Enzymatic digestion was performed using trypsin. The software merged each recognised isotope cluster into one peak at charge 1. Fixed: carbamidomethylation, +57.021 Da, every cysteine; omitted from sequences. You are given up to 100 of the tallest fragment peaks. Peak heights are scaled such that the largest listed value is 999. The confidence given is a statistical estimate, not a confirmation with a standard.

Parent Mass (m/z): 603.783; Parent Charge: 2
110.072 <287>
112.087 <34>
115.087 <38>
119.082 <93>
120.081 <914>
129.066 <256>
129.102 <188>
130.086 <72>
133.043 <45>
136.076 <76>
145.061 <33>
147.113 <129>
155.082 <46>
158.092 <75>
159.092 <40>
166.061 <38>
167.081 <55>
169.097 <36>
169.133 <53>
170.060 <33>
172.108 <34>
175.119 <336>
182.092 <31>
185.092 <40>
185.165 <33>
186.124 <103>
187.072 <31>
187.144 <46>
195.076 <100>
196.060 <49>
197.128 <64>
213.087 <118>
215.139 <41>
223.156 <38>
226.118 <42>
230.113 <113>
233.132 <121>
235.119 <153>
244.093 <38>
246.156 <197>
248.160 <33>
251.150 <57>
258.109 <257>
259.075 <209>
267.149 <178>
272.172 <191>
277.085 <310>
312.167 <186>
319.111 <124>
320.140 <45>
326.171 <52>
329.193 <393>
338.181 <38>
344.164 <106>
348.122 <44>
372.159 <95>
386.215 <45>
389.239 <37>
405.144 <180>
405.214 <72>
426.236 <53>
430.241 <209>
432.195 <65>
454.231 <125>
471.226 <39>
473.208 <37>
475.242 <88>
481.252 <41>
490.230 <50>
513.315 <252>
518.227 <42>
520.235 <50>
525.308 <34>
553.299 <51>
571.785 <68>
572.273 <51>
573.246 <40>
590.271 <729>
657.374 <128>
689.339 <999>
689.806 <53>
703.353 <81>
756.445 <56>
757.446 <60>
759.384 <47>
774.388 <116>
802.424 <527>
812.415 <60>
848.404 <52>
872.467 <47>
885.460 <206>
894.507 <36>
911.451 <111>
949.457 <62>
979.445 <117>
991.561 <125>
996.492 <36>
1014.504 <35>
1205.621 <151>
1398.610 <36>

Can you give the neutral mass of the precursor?
With 1.00728 as the proton mass, (m/z − 1.00728) × 2 = 1205.551 Da.

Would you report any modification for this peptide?
Yes, specifically oxidation on M4.

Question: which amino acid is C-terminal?
Arginine (R)

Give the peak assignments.
112.087 imm R-NH3 | 129.066 b2 | 133.043 imm C(cam) | 158.092 y1-NH3 | 175.119 y1 | 230.113 a3 | 258.109 b3 | 312.167 y3-NH3 | 329.193 y3 | 348.122 internal-AEM[Oxidation] | 405.144 b4 | 430.241 y4 | 454.231 b5-CH4SO | 490.230 a5 | 518.227 b5 | 553.299 b6-CH4SO | 571.785 p-CH4SO^2 | 573.246 y5-NH3 | 590.271 y5 | 689.339 y6 | 802.424 y7 | 885.460 y8-CH4SO | 949.457 y8 | 1014.504 y9-CH4SO

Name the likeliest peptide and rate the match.
1. GAEM[Oxidation]IVCTPGR 0.99

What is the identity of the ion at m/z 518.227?
m/z 518.227 is identified as b5, representing the first 5 residues (GAEMI), charge 1+.

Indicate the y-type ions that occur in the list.
y1, y3, y4, y5, y6, y7 and y8.